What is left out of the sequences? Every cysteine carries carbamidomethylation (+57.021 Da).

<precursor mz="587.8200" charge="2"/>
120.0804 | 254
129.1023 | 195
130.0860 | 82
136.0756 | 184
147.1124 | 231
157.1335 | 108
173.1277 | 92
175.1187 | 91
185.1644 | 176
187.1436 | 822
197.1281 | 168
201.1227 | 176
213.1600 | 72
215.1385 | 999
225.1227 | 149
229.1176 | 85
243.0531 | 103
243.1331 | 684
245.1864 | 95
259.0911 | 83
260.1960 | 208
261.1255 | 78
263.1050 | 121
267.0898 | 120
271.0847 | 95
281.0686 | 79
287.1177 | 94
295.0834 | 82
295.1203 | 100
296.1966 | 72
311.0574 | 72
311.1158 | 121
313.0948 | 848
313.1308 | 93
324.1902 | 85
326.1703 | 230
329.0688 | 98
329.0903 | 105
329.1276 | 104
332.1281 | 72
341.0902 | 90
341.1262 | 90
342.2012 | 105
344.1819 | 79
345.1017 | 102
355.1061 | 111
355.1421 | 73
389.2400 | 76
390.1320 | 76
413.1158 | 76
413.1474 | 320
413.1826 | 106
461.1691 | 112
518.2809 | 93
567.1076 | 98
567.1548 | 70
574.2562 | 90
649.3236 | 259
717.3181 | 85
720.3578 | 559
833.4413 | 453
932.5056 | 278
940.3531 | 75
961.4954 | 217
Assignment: ELVIAMEELK
Reliability: high, 99%
Other contenders: none found
Modifications: none
Chemical formula: C52H91N11O17S
Monoisotopic mass: 1173.6315 Da
Mass error: -5.2 ppm
Explained intensity: 41%
Cleavages seen: 8 of 9
Protein: Exocyst complex component 6B (EXOC6B, Q9Y2D4)
Protein positions: 109-118
Protein's organism: Homo sapiens
Precursor neutral mass: 1173.625 Da
Assignments:
129.10 → y1-H2O
130.09 → y1-NH3
147.11 → y1
215.14 → a2
225.12 → b2-H2O
243.13 → b2
260.20 → y2
324.19 → b3-H2O
332.13 → int. AME
342.20 → b3
389.24 → y3
390.13 → int. MEE
461.17 → int. AMEE
518.28 → y4
649.32 → y5
720.36 → y6
833.44 → y7
932.51 → y8

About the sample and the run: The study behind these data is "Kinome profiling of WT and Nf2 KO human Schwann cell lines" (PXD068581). The analysed material came from Homo sapiens. Sample details: strain: hTERT ipn02.3 2lambda Schwann cell line; material: cultured Schwann cells; genotype: NF2 knockout; clone: NF2 knockout clone 3; medium: DMEM with 10% fetal bovine serum; extract: multiplexed kinase inhibitor bead (MIB) enrichment. Cleavage enzyme: trypsin. Tandem mass spectra were obtained on Q Exactive HF by means of HCD fragmentation.